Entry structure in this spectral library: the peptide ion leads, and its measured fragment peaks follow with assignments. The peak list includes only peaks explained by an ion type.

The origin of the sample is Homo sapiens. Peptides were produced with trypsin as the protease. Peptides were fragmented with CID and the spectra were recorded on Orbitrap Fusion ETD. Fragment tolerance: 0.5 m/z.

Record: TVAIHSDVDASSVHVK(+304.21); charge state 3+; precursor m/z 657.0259
• 272.14/23 b3
• 451.35/80 y1
• 522.36/60 b5
• 523.39/23 b5 iso1
• 550.39/36 y2
• 590.35/88 y14+++
• 687.48/31 y3
• 710.36/26 b14++
• 724.87/61 y11++
• 759.89/36 b15++
• 792.93/100 y12++
• 938.44/25 b9
Est. probability: 0.99

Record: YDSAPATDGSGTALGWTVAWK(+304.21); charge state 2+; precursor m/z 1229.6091
• 451.32/19 y1
• 637.44/29 y2
• 708.53/20 y3
• 807.48/8 y4
• 908.56/33 y5
• 909.56/17 y5 iso1
• 1011.50/100 y17++
• 1090.62/8 y19++
• 1094.55/11 y6
• 1133.75/6 y7-H2O
• 1151.68/76 y7
• 1176.44/10 b13-H2O
• 1194.56/12 b13
• 1264.73/22 y8
• 1265.82/21 y8 iso1
• 1307.56/14 b14
• 1308.57/6 b14 iso1
• 1335.77/14 y9
• 1336.82/10 y9 iso1
• 1493.82/20 y11
• 1494.87/16 y11 iso1
• 1532.70/8 b16-H2O
• 1550.73/10 b16
• 1551.64/6 b16 iso1
• 1637.95/25 y13
• 1638.96/17 y13 iso1
• 1732.75/7 b18-H2O
• 1734.97/6 y14-H2O
• 1752.98/7 y14
• 1753.96/6 y14 iso1
• 1821.81/8 b19
Est. probability: 0.99